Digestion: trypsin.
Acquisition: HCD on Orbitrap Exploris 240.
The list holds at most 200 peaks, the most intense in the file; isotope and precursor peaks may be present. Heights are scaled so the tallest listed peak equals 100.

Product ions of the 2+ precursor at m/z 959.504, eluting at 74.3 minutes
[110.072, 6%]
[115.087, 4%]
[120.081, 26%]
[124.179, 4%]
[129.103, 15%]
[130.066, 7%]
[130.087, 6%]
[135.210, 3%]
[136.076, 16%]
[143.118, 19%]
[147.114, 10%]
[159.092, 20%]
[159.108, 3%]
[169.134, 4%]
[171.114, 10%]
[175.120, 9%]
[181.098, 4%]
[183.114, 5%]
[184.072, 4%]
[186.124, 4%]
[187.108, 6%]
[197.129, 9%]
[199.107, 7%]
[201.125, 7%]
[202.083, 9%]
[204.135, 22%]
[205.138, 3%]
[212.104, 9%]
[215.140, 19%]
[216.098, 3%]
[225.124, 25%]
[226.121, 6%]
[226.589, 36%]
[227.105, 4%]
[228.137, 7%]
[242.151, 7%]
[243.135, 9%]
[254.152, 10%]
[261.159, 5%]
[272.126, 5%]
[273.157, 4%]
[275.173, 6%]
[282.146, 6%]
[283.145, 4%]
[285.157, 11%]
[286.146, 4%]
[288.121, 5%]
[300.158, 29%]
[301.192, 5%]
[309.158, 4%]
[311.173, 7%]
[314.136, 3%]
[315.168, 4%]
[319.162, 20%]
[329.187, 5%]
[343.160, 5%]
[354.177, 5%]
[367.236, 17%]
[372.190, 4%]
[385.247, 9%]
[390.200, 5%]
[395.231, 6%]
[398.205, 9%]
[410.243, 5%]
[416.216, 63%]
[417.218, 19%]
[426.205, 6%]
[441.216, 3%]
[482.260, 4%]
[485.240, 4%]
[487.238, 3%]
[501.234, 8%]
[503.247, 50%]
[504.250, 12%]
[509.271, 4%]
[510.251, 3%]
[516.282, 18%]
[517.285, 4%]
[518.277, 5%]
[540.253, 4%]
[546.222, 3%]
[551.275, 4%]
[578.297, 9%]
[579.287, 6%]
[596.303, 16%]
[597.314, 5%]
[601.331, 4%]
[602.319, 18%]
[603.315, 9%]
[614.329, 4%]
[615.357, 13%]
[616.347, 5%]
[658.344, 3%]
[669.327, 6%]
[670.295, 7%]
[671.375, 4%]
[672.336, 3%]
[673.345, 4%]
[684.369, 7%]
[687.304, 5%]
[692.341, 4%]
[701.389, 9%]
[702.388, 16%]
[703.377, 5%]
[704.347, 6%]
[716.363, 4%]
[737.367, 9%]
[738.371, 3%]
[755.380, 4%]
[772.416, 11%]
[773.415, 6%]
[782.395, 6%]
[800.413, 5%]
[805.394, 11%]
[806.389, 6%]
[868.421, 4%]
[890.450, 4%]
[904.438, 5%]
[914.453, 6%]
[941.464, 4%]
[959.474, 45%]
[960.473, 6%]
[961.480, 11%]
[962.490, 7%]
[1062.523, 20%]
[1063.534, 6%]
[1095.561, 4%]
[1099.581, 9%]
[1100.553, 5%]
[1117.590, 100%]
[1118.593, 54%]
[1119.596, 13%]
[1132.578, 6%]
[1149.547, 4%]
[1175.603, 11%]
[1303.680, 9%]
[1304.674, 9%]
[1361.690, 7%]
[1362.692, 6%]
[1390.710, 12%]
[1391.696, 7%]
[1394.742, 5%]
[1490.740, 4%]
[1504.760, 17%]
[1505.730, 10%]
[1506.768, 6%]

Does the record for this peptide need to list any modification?
No reportable modification.

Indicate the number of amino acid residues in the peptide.
Length: 18 residues.

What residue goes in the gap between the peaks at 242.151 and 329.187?
Gap: 87.036 | Match: serine (S) | Residue mass: 87.032

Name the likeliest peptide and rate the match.
  GALSVEWLTGVTWQDAGK (confidence 0.90)

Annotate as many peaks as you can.
204.14 -> y2, 159.09 -> immonium W, 1062.52 -> y10, 129.10 -> y1-H2O, 961.48 -> y9, 1175.60 -> y11, 805.39 -> y7, 147.11 -> y1, 737.37 -> y13-NH3++, 501.23 -> y5-NH3, 962.49 -> y9 13C, 242.15 -> b3, 311.17 -> b4-H2O, 1361.69 -> y12, 130.09 -> y1-NH3, 1362.69 -> y12 13C, 1063.53 -> y10 13C, 187.11 -> y2-NH3, 704.35 -> y6, 275.17 -> y3, 390.20 -> y4, 329.19 -> b4, 410.24 -> b5-H2O, 687.30 -> y6-NH3, 1490.74 -> y13, 372.19 -> y4-H2O, 186.12 -> y2-H2O, 672.34 -> y12-H2O++, 205.14 -> y2 13C

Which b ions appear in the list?
b3 and b4.

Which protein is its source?
Chlorophyll a-b binding protein CP29.1, chloroplastic (LHCB4.1, Q07473), residues 153 to 170 (not unique: other genes encoding it, 1).